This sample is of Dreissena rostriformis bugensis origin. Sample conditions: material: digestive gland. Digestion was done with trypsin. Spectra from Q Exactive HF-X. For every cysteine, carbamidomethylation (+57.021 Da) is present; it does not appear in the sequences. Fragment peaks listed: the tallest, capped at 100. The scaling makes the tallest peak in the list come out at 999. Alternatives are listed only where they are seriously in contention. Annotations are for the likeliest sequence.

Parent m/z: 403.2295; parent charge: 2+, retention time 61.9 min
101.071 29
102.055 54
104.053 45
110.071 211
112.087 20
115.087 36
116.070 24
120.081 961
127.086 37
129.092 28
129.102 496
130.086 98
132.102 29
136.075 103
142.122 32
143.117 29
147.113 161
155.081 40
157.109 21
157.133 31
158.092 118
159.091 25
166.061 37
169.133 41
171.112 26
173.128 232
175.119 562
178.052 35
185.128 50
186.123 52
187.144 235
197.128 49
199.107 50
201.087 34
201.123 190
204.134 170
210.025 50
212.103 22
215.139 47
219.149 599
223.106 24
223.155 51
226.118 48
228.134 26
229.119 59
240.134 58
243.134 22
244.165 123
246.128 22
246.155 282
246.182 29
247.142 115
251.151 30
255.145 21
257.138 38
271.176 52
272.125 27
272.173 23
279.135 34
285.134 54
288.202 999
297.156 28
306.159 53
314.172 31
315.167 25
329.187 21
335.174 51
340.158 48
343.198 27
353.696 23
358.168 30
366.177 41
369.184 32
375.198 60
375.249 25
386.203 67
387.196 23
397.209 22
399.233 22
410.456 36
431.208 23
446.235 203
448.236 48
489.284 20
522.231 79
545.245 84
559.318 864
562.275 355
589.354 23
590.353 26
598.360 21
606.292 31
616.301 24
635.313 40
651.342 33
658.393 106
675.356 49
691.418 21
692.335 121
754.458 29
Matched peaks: {"102.055": "immonium E", "112.087": "immonium R-NH3", "120.081": "immonium F", "157.109": "y1-H2O", "158.092": "y1-NH3", "175.119": "y1", "219.149": "a2", "246.155": "y2", "247.142": "b2", "272.125": "internal-AEA", "314.172": "internal-LAE", "358.168": "y3-NH3", "375.198": "y3", "446.235": "y4", "559.318": "y5", "658.393": "y6"}
Assignment: FVLAEAR 90%
Modifications: none
Formula: C37H60N10O10
Calculated monoisotopic mass: 804.4494 Da
Precursor mass error: -6.1 ppm
Matched intensity: 40%
Cleavages seen: 6 of 6
Source protein: Uncharacterized protein (DPMN_000644, A0A9D4RQ45)
Location: 321-327
Precursor neutral mass: 804.444 Da